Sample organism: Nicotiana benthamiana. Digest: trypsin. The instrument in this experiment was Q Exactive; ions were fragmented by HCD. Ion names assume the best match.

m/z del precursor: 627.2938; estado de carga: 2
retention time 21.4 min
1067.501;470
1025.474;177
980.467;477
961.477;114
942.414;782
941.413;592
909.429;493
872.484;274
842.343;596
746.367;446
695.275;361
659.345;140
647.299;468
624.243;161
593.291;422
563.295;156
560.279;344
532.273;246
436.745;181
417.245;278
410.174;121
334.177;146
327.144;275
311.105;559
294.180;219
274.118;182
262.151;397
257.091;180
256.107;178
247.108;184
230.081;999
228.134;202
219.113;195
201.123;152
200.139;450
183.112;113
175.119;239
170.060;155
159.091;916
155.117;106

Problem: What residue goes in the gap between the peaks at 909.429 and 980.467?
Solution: Between the peaks lies a gap of 71.038, matching alanine (A), for which the residue mass is 71.037.

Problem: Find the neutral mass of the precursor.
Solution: The expression (m/z − 1.00728) × 2 evaluates to 1252.573 Da.

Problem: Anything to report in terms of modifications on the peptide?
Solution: No, none to report.

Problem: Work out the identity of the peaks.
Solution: y4 = 417.245, y5 = 532.273, y6 = 647.299, y7 = 746.367, y8 = 909.429, y9 = 980.467, y10 = 1067.501, b2 = 274.118, b2-H2O = 256.107, b3-H2O = 327.144, internal AYV = 334.177, Imm-W = 159.091

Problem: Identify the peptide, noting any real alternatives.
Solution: WSAYVDDGNVK, 0.99
Probably co-isolated: YM(ox)VFAC(cam)SDSR, charge 2, m/z 626.26; its peaks: y1 = 175.119, y2 = 262.151, b2 = 311.105, b3 = 410.174, y5 = 624.243, y6 = 695.275, y7 = 842.343, y8 = 941.413